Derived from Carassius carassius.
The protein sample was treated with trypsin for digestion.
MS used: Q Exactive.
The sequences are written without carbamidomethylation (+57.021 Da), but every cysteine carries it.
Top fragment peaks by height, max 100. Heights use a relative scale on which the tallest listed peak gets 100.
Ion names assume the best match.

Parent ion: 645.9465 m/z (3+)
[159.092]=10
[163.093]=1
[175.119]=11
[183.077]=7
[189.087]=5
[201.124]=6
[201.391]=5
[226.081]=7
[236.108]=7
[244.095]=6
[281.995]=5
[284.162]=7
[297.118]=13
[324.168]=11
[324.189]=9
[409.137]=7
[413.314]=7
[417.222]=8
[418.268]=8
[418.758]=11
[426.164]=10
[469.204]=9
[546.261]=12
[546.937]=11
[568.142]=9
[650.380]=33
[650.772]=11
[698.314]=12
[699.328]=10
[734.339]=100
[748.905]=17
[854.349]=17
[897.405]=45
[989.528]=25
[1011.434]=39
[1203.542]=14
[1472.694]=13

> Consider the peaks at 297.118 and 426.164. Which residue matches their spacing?
Spacing 129.046 -> glutamate (E), residue mass 129.043.

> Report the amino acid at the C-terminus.
Arginine, i.e. R.

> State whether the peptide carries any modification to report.
Yes: cyclisation to pyroglutamate on the N-terminus.

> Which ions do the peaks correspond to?
y1 +R (175.119), y3 +QN (417.222), y4 +E (546.261), y6 +ST (734.339), y7 +Y (897.405), y8 +N (1011.434), b2 +[-17.0265]-QA (183.077), b3 +N (297.118), b4 +E (426.164), b7 +QNW (854.349), b4-NH3 (409.137), internal ST (189.087), internal NE-H2O (226.081), internal NE (244.095), immonium W (159.092)

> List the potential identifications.
[-17.0265]-QANEQNWANYSTEQNR (firm, 99%)

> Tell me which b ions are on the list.
b2, b3, b4 and b7.

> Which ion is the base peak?
Peak m/z 734.339 -> y6: the last 6 residues (STEQNR), charge 1+.